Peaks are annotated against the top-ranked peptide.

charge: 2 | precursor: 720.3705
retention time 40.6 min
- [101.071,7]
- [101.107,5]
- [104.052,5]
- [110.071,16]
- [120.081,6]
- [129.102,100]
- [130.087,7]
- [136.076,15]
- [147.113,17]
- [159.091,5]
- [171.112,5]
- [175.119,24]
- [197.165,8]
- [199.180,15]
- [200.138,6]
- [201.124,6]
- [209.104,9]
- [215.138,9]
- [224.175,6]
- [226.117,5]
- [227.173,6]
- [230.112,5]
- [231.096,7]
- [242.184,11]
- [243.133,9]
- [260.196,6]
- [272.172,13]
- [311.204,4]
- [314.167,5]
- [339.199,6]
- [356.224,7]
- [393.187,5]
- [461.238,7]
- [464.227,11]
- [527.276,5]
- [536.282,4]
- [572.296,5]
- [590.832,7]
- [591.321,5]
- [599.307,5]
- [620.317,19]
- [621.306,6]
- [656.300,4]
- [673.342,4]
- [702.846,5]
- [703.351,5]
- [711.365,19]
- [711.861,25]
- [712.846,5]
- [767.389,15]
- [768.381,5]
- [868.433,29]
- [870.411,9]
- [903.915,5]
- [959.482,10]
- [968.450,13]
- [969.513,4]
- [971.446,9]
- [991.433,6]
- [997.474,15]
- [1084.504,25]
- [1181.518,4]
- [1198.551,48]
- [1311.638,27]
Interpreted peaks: y1+ = 175.12; y3+ = 393.19; y4+ = 464.23; y6+ = 620.32; y7+ = 767.39; y8+ = 868.43; y9+ = 997.47; y10+ = 1084.50; y11+ = 1198.55; y12+ = 1311.64; b2+ = 242.18; b3+ = 356.22; b5+ = 572.30; b6+ = 673.34; y11-NH3+ = 1181.52; b2-H2O+ = 224.18; b3-NH3+ = 339.20; b9-NH3+ = 959.48; a1+ = 101.11; prec-H2O++ = 711.37; prec-NH3++ = 711.86; int VA = 171.11; int ET = 231.10; Imm-M = 104.05; Imm-F = 120.08
Match: KLNSETFGVASMR, 99%
PTMs: none
Formula: C61H102N18O20S
Error: +1.8 ppm
Share of listed intensity explained: 47%
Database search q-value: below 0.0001
From protein: Uncharacterized protein (100121988, A0A7M7ISY5)
Taxon: Nasonia vitripennis
Precursor neutral mass: 1438.726 Da
Residues the ladder does not order: G8-V9, S11-M12

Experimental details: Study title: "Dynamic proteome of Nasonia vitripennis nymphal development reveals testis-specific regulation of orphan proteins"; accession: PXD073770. Sample source (organism): Nasonia vitripennis. Proteins were proteolysed with trypsin. Spectrometer: Q Exactive HF.